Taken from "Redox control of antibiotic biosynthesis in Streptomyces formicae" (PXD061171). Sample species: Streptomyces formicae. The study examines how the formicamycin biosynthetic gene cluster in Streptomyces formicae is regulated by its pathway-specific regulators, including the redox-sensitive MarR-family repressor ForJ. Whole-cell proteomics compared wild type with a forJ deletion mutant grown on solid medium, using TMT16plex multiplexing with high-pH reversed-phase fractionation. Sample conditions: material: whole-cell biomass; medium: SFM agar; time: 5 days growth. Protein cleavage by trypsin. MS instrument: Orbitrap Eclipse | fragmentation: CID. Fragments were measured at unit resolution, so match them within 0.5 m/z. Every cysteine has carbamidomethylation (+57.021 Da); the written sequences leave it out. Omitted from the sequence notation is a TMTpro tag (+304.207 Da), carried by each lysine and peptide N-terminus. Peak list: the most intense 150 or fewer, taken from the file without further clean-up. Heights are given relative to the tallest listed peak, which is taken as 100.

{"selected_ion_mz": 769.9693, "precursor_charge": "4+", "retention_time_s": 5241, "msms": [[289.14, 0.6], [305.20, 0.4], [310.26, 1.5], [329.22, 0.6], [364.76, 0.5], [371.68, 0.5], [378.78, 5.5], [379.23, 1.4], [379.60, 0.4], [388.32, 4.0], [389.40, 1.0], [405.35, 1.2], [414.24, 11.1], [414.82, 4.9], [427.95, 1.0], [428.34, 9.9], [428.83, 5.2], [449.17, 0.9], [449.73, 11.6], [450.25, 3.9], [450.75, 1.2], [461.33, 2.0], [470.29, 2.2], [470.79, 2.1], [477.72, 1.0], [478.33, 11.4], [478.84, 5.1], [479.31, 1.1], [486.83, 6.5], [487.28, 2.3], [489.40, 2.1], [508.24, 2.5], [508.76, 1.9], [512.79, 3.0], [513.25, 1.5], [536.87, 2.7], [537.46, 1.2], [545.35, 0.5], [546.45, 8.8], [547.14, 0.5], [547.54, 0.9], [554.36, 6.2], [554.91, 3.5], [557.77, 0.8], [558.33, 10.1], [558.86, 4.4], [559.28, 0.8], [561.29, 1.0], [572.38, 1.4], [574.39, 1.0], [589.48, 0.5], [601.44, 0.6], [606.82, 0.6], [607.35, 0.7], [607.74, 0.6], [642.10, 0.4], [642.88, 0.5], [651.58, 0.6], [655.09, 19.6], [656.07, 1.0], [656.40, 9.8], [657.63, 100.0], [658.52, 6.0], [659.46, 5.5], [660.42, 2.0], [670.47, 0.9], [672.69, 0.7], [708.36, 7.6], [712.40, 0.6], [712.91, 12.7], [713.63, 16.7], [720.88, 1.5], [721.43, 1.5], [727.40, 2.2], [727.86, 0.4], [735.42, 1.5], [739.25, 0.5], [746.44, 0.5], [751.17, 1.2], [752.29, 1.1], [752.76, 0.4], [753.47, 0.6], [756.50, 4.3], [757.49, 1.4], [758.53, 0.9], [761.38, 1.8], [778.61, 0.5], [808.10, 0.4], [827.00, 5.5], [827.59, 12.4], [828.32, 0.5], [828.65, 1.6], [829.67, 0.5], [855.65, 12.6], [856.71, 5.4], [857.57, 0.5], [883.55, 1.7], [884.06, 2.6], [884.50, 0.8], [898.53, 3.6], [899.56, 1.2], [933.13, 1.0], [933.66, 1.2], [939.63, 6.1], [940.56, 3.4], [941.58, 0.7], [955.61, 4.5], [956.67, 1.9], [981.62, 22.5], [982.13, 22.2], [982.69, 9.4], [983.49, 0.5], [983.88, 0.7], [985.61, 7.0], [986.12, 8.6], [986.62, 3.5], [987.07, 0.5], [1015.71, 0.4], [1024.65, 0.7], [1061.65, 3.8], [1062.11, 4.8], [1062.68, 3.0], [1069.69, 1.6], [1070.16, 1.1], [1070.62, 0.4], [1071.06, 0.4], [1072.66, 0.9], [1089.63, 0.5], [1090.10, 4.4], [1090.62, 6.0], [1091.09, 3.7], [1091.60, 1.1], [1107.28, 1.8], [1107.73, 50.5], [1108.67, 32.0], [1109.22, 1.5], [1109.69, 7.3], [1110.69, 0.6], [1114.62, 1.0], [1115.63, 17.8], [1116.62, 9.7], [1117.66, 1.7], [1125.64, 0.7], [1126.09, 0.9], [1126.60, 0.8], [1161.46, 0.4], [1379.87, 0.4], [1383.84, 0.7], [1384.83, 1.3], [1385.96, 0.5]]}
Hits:
1. IAPAVAAGCPVIIKPAPATPLATLR - 99%
Formula: C129[13C]14H244N32[15N]4O35S
Monoisotopic mass: 3075.8492 Da
Matched intensity: 57%
Bond coverage: 11 of 24
Neutral mass: 3075.848 Da
Peak annotations:
b6++ 414.24
y9++ 470.29
b8++ 478.33
b2+ 489.40
y11++ 554.36
a3+ or b9++ 558.33
y16+++ 655.09
b11++ 656.40
b4+ 657.63
b4+ M+1 658.52
b12++ 712.91
b5+ 756.50
b5+ M+1 757.49
y13++ 827.00
b6+ 827.59
b7+ 898.53
b7+ M+1 899.56
y9+ 939.63
y9+ M+1 940.56
b8+ 955.61
b8+ M+1 956.67
y16++ 981.62
b14++ 985.61
y17++ 1061.65
y11+ 1107.73
y11+ M+1 1108.67
b9+ 1115.63
b9+ M+1 1116.62